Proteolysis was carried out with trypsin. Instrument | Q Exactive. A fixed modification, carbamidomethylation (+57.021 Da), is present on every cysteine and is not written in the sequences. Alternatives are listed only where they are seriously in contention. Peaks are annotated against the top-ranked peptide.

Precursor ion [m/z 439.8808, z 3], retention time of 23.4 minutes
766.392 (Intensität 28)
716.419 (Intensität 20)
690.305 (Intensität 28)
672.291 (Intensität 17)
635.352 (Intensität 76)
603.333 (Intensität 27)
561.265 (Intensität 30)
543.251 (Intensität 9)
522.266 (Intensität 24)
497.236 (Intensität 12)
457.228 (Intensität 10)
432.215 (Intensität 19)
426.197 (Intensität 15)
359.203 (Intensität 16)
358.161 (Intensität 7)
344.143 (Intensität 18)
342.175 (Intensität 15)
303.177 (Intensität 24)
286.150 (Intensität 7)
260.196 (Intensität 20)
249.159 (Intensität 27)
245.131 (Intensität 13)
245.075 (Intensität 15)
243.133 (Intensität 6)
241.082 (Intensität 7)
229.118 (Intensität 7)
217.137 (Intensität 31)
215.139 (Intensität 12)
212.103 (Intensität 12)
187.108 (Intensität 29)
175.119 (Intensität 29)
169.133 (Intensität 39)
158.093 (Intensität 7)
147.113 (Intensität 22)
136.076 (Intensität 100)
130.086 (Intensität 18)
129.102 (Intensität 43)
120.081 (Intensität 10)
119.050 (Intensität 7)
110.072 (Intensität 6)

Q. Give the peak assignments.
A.
* 158.093 = y1-NH3
* 175.119 = y1
* 187.108 = a2
* 286.150 = y2-NH3
* 303.177 = y2
* 426.197 = b4-H2O
* 432.215 = y3
* 497.236 = b5-H2O
* 543.251 = y4-H2O
* 561.265 = y4
* 672.291 = y5-H2O
* 690.305 = y5

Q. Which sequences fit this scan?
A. DVQTALEEEQR [99%]

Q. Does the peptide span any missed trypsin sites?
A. No.

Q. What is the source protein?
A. Myosin heavy chain, muscle isoform X13 (LOC409843, A0A7M7IMM0), residues 1656 to 1666.